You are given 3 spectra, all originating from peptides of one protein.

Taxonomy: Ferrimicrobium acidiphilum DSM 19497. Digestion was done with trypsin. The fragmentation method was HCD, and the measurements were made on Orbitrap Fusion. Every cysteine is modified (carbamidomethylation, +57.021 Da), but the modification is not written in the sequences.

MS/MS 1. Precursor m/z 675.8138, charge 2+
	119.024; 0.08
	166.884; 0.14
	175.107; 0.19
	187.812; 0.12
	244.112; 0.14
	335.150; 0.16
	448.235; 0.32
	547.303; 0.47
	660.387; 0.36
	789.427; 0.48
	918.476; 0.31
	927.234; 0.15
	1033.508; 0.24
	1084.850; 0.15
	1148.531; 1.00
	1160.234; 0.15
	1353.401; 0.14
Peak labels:
335.150  y2
448.235  y3
547.303  y4
660.387  y5
789.427  y6
918.476  y7
1033.508  y8
1148.531  y9
175.107  a2
Peptide: TTDDEEIVICR [99%]

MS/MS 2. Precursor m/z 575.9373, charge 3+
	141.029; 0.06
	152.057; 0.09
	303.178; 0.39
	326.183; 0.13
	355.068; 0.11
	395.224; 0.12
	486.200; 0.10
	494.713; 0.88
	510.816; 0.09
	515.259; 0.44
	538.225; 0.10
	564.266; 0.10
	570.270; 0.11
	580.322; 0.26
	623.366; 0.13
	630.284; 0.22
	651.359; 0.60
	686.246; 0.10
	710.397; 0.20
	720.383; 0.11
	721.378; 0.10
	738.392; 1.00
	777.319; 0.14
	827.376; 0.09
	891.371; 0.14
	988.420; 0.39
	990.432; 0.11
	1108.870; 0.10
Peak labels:
303.178  y2
515.259  y4
630.284  y5
777.319  y6
891.371  y7
988.420  y8
494.713  y8++
538.225  y9++
580.322  b6
651.359  b7
326.183  b7++
738.392  b8
486.200  y8-NH3++
720.383  b8-H2O
623.366  a7
710.397  a8
686.246  PNM(+15.99)DPD internal
Peptide: GRPTPAASPNM(+15.99)DPDQR [99%]

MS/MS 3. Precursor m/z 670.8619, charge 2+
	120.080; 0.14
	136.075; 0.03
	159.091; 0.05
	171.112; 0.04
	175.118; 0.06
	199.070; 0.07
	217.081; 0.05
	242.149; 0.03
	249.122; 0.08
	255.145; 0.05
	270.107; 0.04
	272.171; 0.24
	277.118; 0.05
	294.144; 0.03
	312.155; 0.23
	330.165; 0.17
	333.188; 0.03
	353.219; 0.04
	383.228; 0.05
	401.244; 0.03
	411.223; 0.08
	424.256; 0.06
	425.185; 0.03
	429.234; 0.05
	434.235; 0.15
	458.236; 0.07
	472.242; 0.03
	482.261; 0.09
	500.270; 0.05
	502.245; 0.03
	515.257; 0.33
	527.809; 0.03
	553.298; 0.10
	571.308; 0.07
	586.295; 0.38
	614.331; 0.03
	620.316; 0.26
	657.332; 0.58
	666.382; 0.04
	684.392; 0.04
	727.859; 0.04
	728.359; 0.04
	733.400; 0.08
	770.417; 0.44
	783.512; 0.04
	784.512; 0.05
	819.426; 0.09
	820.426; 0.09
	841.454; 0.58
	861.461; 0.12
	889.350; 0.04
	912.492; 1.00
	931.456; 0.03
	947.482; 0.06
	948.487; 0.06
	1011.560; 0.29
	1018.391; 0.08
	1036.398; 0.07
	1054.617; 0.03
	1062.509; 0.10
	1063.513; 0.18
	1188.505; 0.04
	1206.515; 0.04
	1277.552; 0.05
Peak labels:
175.118  y1
272.171  y2
458.236  y4
515.257  y5
586.295  y6
657.332  y7
770.417  y8
841.454  y9
912.492  y10
1011.560  y11
217.081  b2
330.165  b3
429.234  b4
500.270  b5
571.308  b6
684.392  b7
255.145  y2-NH3
199.070  b2-H2O
312.155  b3-H2O
411.223  b4-H2O
482.261  b5-H2O
553.298  b6-H2O
666.382  b7-H2O
171.112  VA internal
242.149  VAA internal
Peptide: ESLVAALAAGGEPR [99%]

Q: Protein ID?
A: SEC-C motif protein (FEAC_18260, A0A0D8FU32).

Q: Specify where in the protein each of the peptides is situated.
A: ESLVAALAAGGEPR (603-616), TTDDEEIVICR (633-643), GRPTPAASPNMDPDQR (740-755).

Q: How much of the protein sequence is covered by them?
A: 41 of 837 residues; coverage 5%.